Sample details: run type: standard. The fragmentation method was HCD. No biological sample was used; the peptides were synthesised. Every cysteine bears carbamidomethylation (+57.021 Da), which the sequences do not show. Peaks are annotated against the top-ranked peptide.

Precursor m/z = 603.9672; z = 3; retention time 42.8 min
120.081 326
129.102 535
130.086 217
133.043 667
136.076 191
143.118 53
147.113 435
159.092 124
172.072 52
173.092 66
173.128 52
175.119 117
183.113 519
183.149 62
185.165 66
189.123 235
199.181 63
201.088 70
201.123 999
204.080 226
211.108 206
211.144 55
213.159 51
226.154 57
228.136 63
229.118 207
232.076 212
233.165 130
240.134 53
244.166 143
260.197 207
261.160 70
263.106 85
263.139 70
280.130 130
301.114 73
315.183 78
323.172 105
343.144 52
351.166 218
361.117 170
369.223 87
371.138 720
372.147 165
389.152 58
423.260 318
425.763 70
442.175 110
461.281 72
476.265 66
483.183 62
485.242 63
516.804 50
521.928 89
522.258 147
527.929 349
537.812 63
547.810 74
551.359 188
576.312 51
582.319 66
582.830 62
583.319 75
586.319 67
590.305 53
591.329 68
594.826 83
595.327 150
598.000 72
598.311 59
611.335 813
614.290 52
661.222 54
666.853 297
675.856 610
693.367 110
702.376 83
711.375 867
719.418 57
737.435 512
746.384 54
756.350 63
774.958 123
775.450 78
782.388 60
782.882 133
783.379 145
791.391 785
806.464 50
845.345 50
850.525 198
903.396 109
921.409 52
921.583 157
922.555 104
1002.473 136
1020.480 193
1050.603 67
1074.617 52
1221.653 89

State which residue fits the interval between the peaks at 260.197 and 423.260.
With a residue mass of 163.063, tyrosine (Y) matches the gap of 163.063.

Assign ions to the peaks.
y_1 +K	147.113
y_2 +L	260.197
y_3 +Y	423.260
y_4 +K	551.359
y_5 +W	737.435
y_5²⁺	369.223
y_6 +I	850.525
y_6²⁺	425.763
y_7²⁺ +A	461.281
y_8 +E	1050.603
y_9²⁺ +N	582.830
y_10 +G	1221.653
y_10²⁺	611.335
y_11²⁺ +E	675.856
y_12²⁺ +A	711.375
y_13²⁺ +C	791.391
y_13³⁺	527.929
b_2 +EV	229.118
b_3 +C	389.152
y_1-H2O	129.102
y_1-NH3	130.086
y_11-H2O²⁺	666.853
y_12-H2O²⁺	702.376
y_13-H2O²⁺	782.388
y_13-NH3²⁺	782.882
b_2-H2O	211.108
b_3-H2O	371.138
b_4-H2O	442.175
a_2	201.123
int(GN)	172.072
int(AE-CO)	173.092
int(AE)	201.088
int(CA-CO)	204.080
int(CA)	232.076
int(EGN)	301.114
int(WK)	315.183
int(CAE)	361.117
int(IWKY)	591.329
immonium C(cam)	133.043
immonium Y	136.076
immonium W	159.092
y_13-NH3²⁺ 13C	783.379

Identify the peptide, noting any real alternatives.
EVCAEGNEAIWKYLK (high)